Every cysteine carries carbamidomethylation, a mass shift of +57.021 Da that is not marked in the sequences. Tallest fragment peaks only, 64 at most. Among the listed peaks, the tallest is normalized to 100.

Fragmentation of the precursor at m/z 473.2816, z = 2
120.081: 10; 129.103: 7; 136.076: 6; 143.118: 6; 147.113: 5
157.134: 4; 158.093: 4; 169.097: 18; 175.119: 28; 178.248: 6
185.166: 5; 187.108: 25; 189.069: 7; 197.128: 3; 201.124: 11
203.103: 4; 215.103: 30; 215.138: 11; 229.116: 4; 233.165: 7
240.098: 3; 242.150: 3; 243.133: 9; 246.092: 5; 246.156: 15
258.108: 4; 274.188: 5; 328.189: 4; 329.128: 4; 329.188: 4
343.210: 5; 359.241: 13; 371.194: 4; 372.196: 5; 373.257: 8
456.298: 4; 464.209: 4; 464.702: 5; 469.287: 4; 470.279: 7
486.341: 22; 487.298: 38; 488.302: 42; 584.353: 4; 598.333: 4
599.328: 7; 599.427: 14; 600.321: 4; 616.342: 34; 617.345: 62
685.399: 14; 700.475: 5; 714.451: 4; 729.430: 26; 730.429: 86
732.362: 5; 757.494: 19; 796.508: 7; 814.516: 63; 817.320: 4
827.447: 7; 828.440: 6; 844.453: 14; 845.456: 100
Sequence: FLTQLPAR
Confidence: 0.90
Precursor mass error: +4.5 ppm
Share of listed intensity explained: 10%
Backbone bonds with an ion: 6 of 7
Measured neutral mass: 944.549 Da
Peak annotations: y1 175.119; y2 246.156; y6 685.399; Imm-F 120.081; a2 233.165; y3 343.210; y1-NH3 158.093; y5 584.353; y4 456.298
Likely co-fragmented peptide: VDLEQIAR [z=2] - b2 215.103; b3 328.189; y3 359.241; y4 487.298; y5 616.342; y6 729.430; y7 844.453

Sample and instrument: Source species: Moorella thermoacetica ATCC 39073. The sample: strain: ATCC 39073. The sample was digested using trypsin. Instrument = Orbitrap Fusion Lumos; fragmentation = HCD.